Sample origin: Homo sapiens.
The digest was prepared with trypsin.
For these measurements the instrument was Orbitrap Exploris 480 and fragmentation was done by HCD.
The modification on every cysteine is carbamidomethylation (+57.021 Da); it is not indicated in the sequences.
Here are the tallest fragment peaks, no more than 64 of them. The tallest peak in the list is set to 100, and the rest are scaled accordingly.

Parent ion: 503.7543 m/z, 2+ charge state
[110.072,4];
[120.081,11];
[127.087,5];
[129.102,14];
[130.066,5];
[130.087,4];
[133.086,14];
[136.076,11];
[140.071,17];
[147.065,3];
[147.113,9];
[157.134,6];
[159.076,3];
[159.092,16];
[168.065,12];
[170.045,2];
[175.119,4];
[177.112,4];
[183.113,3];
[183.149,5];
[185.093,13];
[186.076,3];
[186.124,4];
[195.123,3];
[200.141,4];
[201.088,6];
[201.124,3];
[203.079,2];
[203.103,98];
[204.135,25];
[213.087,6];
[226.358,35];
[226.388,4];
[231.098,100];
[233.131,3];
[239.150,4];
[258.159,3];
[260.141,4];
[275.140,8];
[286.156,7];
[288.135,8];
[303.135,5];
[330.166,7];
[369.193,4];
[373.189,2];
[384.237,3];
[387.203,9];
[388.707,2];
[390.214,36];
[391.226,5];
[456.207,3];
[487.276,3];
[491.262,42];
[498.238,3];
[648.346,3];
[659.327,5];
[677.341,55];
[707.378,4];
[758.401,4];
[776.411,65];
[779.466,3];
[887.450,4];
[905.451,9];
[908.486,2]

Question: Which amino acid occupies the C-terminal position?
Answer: K, that is, lysine.

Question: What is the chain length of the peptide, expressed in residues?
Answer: Residues: 8.

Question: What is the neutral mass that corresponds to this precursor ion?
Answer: 1005.494 Da, calculated as (m/z − 1.00728) × 2.

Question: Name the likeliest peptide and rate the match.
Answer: {"TEVWTWGK": 0.99}

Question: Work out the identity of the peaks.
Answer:
- y1-H2O, 129.102
- y1-NH3, 130.087
- y1, 147.113
- imm(W), 159.092
- y2-H2O, 186.124
- a2, 203.103
- y2, 204.135
- b2-H2O, 213.087
- b2, 231.098
- internal-VW-CO, 258.159
- internal-WT-CO, 260.141
- internal-VW, 286.156
- internal-WT, 288.135
- b3, 330.166
- internal-VWT-H2O, 369.193
- y3-NH3, 373.189
- internal-VWT, 387.203
- y6^2, 388.707
- y3, 390.214
- y4, 491.262
- b4-H2O, 498.238
- y5-H2O, 659.327
- y5, 677.341
- y6-H2O, 758.401
- y6, 776.411
- y7-H2O, 887.450
- y7, 905.451